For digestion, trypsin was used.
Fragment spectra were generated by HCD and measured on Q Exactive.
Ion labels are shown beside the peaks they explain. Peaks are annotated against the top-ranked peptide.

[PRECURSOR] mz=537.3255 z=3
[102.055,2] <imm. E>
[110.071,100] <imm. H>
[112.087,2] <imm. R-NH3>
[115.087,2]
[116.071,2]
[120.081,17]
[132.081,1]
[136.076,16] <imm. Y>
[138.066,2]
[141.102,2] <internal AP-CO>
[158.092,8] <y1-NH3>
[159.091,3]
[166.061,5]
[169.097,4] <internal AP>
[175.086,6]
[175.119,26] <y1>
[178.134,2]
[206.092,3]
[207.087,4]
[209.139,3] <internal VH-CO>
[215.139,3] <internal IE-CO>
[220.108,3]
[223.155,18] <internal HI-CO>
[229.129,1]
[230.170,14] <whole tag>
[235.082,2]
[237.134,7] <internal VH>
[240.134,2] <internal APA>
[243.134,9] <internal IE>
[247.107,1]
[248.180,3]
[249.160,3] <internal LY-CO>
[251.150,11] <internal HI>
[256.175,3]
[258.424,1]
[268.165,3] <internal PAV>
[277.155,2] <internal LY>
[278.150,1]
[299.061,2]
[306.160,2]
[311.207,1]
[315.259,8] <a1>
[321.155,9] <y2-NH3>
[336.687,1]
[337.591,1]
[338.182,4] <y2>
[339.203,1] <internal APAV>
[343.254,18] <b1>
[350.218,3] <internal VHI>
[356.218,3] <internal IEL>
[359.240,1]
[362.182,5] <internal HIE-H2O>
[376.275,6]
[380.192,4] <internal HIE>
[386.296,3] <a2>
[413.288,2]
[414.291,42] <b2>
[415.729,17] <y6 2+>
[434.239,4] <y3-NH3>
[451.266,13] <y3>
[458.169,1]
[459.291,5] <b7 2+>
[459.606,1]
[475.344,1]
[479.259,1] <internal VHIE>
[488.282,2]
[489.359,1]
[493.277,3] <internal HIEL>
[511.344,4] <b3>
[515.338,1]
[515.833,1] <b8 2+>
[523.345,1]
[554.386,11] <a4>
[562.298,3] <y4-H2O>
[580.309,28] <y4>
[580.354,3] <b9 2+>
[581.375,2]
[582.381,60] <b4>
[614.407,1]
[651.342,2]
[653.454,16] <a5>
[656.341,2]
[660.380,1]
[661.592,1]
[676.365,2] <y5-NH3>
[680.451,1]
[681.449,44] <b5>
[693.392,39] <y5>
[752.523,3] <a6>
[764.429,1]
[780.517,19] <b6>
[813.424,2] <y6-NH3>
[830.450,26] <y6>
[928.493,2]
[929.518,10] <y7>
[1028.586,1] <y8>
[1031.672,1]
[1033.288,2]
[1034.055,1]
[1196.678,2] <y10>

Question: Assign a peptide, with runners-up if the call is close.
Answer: [+229.1629]-IAPAVVHIELYR
Reliability: 99%

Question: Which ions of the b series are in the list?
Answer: b1, b2, b3, b4, b5, b6, b7, b8 and b9.

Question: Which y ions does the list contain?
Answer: y1, y2, y3, y4, y5, y6, y7, y8 and y10.

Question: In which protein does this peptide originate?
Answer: Serine protease HTRA1 (Htra1, Q9R118), residues 179 to 190.

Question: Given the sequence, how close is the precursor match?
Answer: Compared with the calculated m/z (537.3258), the error amounts to -0.5 ppm.